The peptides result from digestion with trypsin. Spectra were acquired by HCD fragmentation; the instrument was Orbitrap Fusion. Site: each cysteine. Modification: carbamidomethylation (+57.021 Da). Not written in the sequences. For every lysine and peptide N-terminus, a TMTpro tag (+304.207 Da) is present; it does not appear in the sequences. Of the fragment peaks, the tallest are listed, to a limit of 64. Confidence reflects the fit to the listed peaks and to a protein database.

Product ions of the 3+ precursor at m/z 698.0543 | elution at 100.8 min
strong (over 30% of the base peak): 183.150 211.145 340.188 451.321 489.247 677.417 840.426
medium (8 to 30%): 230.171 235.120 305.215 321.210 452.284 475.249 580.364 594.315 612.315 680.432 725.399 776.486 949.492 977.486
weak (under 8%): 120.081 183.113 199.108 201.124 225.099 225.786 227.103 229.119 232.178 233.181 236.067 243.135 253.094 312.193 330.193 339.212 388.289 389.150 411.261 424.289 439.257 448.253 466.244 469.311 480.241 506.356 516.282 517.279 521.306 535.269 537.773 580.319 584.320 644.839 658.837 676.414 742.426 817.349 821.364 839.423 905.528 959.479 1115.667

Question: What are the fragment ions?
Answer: [(451.321, "y1 +K"), (580.364, "y2 +E"), (677.417, "y3 +P"), (339.212, "y3++"), (776.486, "y4 +V"), (905.528, "y5 +E"), (1115.667, "y7 +PL"), (452.284, "b1 +F"), (612.315, "b2 +C"), (725.399, "b3 +L"), (840.426, "b4 +D"), (977.486, "b5 +H"), (489.247, "b5++"), (537.773, "b6++ +P"), (594.315, "b7++ +L"), (658.837, "b8++ +E"), (959.479, "b5-H2O"), (480.241, "b5-H2O++"), (424.289, "a1"), (584.320, "a2"), (949.492, "a5"), (183.150, "internal PL-CO"), (199.108, "internal PE-CO"), (201.124, "internal LD-CO"), (211.145, "internal PL"), (225.099, "internal DH-CO"), (227.103, "internal PE"), (229.119, "internal LD"), (235.120, "internal HP"), (243.135, "internal LE"), (253.094, "internal DH"), (340.188, "internal PLE"), (389.150, "internal CLD"), (439.257, "internal PLEV"), (120.081, "imm F"), (305.215, "whole tag")]

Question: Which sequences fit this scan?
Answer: FCLDHPLEVPEK
How sure: 99%

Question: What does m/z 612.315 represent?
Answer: The identity of the m/z 612.315 peak is b2: the first 2 residues (FC), charge 1+.

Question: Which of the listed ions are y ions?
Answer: y1, y2, y3, y4, y5 and y7.

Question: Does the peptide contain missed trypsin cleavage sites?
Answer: No site was missed.

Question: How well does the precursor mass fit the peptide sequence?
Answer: Taking 698.0513 as the calculated m/z, the error equals +4.3 ppm.